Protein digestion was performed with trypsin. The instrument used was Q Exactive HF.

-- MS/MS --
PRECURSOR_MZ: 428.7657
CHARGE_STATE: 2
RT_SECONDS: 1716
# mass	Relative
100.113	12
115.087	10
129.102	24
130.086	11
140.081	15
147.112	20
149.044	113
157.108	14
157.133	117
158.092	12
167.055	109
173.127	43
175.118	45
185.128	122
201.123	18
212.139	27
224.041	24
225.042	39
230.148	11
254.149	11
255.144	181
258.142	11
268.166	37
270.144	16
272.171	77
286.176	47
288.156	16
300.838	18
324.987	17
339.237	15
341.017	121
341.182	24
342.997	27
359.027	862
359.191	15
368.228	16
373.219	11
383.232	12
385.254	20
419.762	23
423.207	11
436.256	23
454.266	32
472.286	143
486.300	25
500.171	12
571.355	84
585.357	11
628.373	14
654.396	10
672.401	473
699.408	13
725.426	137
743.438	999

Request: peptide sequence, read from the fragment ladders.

In neutral form, the 2+ precursor at m/z 428.7657 has a mass of 855.517 Da.

y ladder as read from the C-terminus, with water plus a proton (19.018) as the base:
y1 175.118: +156.100 = R
y2 272.171: +97.053 = P
y3 373.219: +101.048 = T
y4 486.300: +113.081 = L/I
y6 672.401: +186.101 = a mass that would fit S + V
y7 743.438: +71.037 = A
Spacing between the final y ion and MH+: 113.09 = L/I

b ions, from the N-terminus, starting at a proton (1.007):
b2 185.128: +184.121 = a mass that would fit A + L/I
b ion 585.357: +400.229 = an unassigned stretch
Gap from the last b ion to MH+ - H2O: 253.16 = a mass that would fit P + R

So far the sequence reads LA[186.101]LTPR, with masses in place of the unread parts. Read L as L or I.

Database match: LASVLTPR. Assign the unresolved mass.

Gap 186.101 -> SV (186.100)
Its calculated mass is 855.518 Da, and the precursor gives 855.517.

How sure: 0.98
Fragment matches: 157.108 -> y1-H2O, 157.133 -> a2, 158.092 -> y1-NH3, 175.118 -> y1, 185.128 -> b2, 254.149 -> b3-H2O, 255.144 -> y2-NH3, 258.142 -> ASV internal, 272.171 -> y2, 373.219 -> y3, 419.762 -> parent-H2O^2+, 486.300 -> y4, 585.357 -> b6, 654.396 -> y6-H2O, 672.401 -> y6, 725.426 -> y7-H2O, 743.438 -> y7